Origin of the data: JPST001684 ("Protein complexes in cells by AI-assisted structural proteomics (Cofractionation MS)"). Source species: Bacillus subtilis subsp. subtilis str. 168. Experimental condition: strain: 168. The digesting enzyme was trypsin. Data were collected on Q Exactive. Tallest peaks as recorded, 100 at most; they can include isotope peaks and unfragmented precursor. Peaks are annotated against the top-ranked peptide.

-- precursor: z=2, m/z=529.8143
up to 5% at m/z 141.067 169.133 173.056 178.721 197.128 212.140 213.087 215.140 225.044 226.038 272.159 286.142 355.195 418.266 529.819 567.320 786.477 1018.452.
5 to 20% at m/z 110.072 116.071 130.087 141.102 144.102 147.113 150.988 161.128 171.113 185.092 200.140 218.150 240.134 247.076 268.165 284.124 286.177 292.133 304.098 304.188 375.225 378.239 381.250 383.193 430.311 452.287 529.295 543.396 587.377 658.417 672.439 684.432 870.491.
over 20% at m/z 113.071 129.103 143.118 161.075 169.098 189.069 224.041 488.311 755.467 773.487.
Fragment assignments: 147.113 [y1 +K] | 430.311 [y3 +LR[+14.0157]] | 543.396 [y4 +I] | 672.439 [y5 +E] | 773.487 [y6 +T] | 173.056 [b2 +DG] | 286.142 [b3 +L] | 129.103 [y1-H2O] | 130.087 [y1-NH3] | 378.239 [y6-H2O^2]
Likeliest peptide: DGLTEILR[+14.0157]K (85%); or something else (15%)
Theoretical neutral mass: 1057.6132 Da; Precursor error: +0.8 ppm; Explained intensity: 17%; Bonds covered: 6 of 8; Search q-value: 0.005; Protein match: Uncharacterized protein YloU (yloU, O34318); Residues: 44-52; Protein's organism: Bacillus subtilis; Residues whose order the peaks leave open: D1-G2, L7-R8